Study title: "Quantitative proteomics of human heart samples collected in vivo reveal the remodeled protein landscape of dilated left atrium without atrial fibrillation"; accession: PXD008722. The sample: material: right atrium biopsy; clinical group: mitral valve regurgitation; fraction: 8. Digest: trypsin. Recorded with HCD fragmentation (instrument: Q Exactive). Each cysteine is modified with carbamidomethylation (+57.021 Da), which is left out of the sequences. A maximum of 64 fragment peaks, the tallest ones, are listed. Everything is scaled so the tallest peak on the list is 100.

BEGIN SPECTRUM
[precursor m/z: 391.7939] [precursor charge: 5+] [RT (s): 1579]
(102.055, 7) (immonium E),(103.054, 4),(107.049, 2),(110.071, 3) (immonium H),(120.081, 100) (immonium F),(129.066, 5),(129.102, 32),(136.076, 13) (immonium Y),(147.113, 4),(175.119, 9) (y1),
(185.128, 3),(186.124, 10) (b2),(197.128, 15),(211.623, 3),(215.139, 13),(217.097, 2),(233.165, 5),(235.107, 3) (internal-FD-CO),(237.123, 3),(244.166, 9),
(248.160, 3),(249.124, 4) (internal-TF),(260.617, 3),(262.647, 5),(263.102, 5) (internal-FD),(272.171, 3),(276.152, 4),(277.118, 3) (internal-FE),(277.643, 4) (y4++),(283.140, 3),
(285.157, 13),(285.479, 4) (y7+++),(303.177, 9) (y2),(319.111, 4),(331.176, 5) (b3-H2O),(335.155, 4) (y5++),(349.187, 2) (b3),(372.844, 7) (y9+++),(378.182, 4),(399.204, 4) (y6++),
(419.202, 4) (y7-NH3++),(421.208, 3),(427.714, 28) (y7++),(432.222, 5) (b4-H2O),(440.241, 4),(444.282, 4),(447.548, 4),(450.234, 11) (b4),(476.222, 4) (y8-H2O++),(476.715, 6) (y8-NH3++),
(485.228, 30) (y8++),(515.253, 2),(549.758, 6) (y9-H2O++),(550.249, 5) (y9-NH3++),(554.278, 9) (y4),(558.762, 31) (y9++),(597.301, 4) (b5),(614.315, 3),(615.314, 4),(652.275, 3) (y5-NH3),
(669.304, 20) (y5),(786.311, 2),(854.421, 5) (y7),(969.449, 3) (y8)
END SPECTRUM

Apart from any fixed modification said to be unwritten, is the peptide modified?
Nope.

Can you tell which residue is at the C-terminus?
R, arginine.

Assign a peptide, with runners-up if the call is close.
GKYTFEIFDGKDNHQR - very strong, 99%

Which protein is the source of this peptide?
Myomesin-2 (MYOM2, P54296), residues 1299 to 1314.